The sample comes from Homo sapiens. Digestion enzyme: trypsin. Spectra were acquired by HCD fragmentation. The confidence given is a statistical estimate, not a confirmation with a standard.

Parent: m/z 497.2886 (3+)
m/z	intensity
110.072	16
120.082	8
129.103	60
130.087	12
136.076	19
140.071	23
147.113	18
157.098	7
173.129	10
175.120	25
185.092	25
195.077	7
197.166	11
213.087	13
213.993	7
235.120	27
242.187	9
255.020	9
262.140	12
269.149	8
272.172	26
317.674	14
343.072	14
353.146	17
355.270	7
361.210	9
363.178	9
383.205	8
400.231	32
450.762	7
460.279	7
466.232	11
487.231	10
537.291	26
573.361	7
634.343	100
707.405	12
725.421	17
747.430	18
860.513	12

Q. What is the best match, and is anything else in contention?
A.
- ETASLKLLPHQPR	high, 99%

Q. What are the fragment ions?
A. 634.343 y5 | 400.231 y3 | 235.120 int PH | 537.291 y4 | 272.172 y2 | 175.120 y1 | 747.430 y6 | 725.421 b7-H2O | 110.072 imm H | 317.674 y5(2+) | 213.087 b2-H2O | 860.513 y7 | 363.178 int PHQ | 242.187 int LK | 383.205 y3-NH3 | 269.149 y4(2+) | 355.270 int LKL

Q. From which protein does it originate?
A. Na(+)/H(+) exchange regulatory cofactor NHE-RF3 (PDZK1, Q5T2W1), residues 230 to 242 (other genes whose proteins hold it: 1).

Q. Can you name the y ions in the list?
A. y1, y2, y3, y4, y5, y6 and y7.

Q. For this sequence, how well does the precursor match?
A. The error is +1.8 ppm, given a calculated m/z of 497.2877.

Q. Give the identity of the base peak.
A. For m/z 634.343, the assignment is y5: the last 5 residues (PHQPR), charge 1+.